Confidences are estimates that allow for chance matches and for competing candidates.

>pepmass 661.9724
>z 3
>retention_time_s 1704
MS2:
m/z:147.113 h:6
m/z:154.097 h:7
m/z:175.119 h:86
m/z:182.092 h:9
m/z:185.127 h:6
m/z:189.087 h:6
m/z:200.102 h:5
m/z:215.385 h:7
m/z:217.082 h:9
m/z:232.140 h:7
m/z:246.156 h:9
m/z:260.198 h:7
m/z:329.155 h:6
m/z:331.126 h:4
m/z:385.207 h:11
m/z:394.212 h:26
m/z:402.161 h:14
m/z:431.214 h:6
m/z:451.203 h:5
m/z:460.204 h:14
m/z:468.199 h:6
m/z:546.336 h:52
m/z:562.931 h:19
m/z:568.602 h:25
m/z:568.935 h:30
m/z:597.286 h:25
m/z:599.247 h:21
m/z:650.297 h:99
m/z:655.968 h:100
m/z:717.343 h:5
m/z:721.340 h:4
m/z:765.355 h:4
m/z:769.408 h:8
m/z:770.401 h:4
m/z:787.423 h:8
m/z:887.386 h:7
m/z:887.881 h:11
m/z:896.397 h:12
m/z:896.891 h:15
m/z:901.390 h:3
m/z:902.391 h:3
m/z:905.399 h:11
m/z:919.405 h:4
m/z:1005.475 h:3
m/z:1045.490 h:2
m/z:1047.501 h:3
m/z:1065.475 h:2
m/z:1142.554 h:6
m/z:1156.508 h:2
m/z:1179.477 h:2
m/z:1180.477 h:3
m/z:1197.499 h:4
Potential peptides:
1. FDDRGRGDYDGIGGRGDR | 60%
2. anything else | 40%
Peak assignments:
175.119	y1+
787.423	y8+
394.212	y8++
919.405	b8+
460.204	b8++
1197.499	b10+
599.247	b10++
905.399	b17++
329.155	y3-H2O+
769.408	y8-H2O+
770.401	y8-NH3+
385.207	y8-H2O++
1047.501	y10-H2O+
901.390	b8-H2O+
451.203	b8-H2O++
1179.477	b10-H2O+
1180.477	b10-NH3+
896.397	b17-H2O++
896.891	b17-NH3++
655.968	prec-H2O+++

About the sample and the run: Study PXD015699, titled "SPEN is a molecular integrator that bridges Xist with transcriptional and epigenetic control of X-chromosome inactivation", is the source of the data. The specimen is from Mus musculus. Conditions of this sample: material: nuclear extract; extract: GFP-trap immunoprecipitate. Digestion of the proteins employed trypsin. MS instrument: Q Exactive HF-X | fragmentation: HCD.